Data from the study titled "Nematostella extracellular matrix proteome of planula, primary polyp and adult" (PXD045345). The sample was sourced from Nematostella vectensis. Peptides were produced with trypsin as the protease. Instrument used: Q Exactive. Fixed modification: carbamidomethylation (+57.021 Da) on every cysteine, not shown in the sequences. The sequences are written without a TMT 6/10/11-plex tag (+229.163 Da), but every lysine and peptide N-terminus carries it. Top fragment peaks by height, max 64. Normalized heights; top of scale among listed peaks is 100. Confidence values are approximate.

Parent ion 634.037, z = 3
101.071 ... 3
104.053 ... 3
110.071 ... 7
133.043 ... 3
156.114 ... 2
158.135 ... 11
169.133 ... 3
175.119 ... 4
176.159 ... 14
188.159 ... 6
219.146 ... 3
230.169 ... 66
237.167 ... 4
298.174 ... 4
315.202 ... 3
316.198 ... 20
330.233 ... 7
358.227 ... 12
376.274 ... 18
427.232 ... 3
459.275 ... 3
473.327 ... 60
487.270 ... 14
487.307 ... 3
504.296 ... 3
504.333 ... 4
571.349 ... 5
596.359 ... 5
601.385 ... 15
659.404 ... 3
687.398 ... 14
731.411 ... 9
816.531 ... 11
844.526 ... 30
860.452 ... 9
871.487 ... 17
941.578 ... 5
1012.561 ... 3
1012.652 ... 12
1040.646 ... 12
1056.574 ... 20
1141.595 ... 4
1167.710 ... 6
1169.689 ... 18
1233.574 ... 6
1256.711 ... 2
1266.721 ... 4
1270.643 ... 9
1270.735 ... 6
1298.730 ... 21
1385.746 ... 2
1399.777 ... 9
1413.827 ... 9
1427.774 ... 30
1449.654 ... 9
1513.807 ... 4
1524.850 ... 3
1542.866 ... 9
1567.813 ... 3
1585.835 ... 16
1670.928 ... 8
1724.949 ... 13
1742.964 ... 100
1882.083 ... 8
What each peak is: {"immonium Q": 101.071, "intact tag": 230.169, "y(2)^2": 237.167, "a(1)": 330.233, "b(1)": 358.227, "y(1)": 376.274, "a(2)": 459.275, "y(2)": 473.327, "b(2)": 487.270, "internal-EK": 487.307, "y(4)": 731.411, "a(3)": 816.531, "b(3)": 844.526, "y(5)": 860.452, "b(4)": 941.578, "a(5)": 1012.652, "b(5)": 1040.646, "y(7)": 1056.574, "b(6)": 1169.689, "a(7)": 1270.735, "b(7)": 1298.730, "a(8)": 1399.777, "y(8)": 1413.827, "b(8)": 1427.774, "y(9)": 1542.866}
Best match: QEKPVEEEPK (99%)
Monoisotopic mass: 1899.0922 Da
Explained intensity: 53%
Bonds covered: 9 of 9
Protein: Titin-like (NEMVEDRAFT_v1g198679, A7RL36)
Location: 254-263
Protein's organism: Nematostella vectensis